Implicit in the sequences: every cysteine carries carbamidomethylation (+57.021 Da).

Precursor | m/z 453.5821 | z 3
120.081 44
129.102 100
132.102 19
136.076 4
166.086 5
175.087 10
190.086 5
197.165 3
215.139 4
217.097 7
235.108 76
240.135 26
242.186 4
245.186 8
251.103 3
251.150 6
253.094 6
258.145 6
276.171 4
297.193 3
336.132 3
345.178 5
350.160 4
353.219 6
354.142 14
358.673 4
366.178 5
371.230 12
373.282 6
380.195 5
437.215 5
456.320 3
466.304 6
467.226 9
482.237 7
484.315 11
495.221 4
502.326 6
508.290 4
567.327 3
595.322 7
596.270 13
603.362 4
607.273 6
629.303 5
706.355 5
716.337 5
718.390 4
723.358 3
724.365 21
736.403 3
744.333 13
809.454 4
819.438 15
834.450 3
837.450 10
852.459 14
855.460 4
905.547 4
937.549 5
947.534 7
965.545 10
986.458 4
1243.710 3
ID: DFKTDHLEKLL
Match probability: 0.99
PTMs: none
Molecular formula: C62H99N15O19
Calculated monoisotopic mass: 1357.7242 Da
Intensity explained: 43%
Bond coverage: 7 of 10
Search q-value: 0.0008
From protein: Sun domain-containing protein 1 (sun-1, Q20924)
Protein positions: 178-188
Protein's organism: Caenorhabditis elegans
Order not shown by the fragments: F2-D5
Fragment annotation: a2 = 235.108; immonium F = 120.081; y1 = 132.102; TDH internal = 354.142; b6 = 744.333; LEK internal = 371.230; y4-18 = 484.315; TDHL internal = 467.226; y2 = 245.186; KTDH internal = 482.237; y4 = 502.326; LEK-18 internal = 353.219; b5 = 607.273; y3 = 373.282; HLE internal = 380.195; a6 = 716.337; KTD internal = 345.178; DHL internal = 366.178; b8 = 986.458; DHLE internal = 495.221; HLEK internal = 508.290; TDH-18 internal = 336.132; y10 = 1243.710

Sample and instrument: Organism of origin: Caenorhabditis elegans. Recorded for this sample: strain: syp-4::ha(ie29); gfp::cosa-1(meIs8); genotype: HA-tagged SYP-4, GFP-tagged COSA-1; material: meiotic nuclei from germline; time: young adult (48 hours after L1); medium: peptone-enriched nematode growth medium with E. coli OP50; treatment: bait: anti-HA antibody (SYP-4::HA); extract: anti-HA immunoprecipitation, in-gel digestion. The digesting enzyme was chymotrypsin.